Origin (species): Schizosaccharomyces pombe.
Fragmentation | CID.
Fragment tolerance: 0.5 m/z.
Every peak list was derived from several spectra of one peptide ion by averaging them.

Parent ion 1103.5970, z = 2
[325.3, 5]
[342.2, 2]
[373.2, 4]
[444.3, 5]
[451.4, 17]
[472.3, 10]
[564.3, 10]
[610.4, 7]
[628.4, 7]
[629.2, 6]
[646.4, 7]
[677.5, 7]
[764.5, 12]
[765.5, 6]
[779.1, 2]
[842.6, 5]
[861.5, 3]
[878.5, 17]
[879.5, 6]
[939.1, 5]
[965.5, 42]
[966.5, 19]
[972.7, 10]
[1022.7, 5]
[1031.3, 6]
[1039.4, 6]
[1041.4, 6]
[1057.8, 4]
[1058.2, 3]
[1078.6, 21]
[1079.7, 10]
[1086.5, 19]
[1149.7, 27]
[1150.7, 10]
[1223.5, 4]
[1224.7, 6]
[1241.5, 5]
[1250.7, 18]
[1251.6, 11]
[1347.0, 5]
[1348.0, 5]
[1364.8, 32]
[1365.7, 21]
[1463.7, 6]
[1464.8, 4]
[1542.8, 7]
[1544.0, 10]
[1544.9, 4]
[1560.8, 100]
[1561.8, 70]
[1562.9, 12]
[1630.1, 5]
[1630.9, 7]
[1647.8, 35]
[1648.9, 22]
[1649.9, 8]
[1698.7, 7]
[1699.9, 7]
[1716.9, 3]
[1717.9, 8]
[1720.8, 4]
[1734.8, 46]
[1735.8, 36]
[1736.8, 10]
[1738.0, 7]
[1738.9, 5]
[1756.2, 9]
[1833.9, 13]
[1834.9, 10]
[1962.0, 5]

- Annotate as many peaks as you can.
  373.2 = b3, 444.3 = a4, 451.4 = y3, 472.3 = b4, 564.3 = y4, 628.4 = b6-H2O, 646.4 = b6, 677.5 = y5, 764.5 = y6, 765.5 = y6 isotope, 842.6 = b8, 861.5 = y7-NH3, 878.5 = y7, 879.5 = y7 isotope, 965.5 = y8, 966.5 = y8 isotope, 972.7 = y18-H2O²⁺, 1039.4 = b10-H2O, 1078.6 = y9, 1079.7 = y9 isotope, 1149.7 = y10, 1150.7 = y10 isotope, 1223.5 = b12-H2O, 1224.7 = b12-NH3, 1241.5 = b12, 1250.7 = y11, 1251.6 = y11 isotope, 1364.8 = y12, 1365.7 = y12 isotope, 1463.7 = y13, 1464.8 = y13 isotope, 1542.8 = y14-H2O, 1560.8 = y14, 1561.8 = y14 isotope, 1630.9 = y15-NH3, 1647.8 = y15, 1648.9 = y15 isotope, 1716.9 = y16-H2O, 1717.9 = y16-NH3, 1734.8 = y16, 1735.8 = y16 isotope, 1756.2 = b17, 1833.9 = y17, 1834.9 = y17 isotope, 1962.0 = y18

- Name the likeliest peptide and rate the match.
  FPQVSSPVNTALSNSLLYIR
Confidence: 0.99

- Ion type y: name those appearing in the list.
  y3, y4, y5, y6, y7, y8, y9, y10, y11, y12, y13, y14, y15, y16, y17 and y18.

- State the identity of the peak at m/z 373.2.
  The ion at m/z 373.2 is b3, corresponding to the first 3 residues (FPQ), charge 1+.

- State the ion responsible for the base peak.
  Peak at m/z 1560.8, assigned y14: the last 14 residues (PVNTALSNSLLYIR), charge 1+.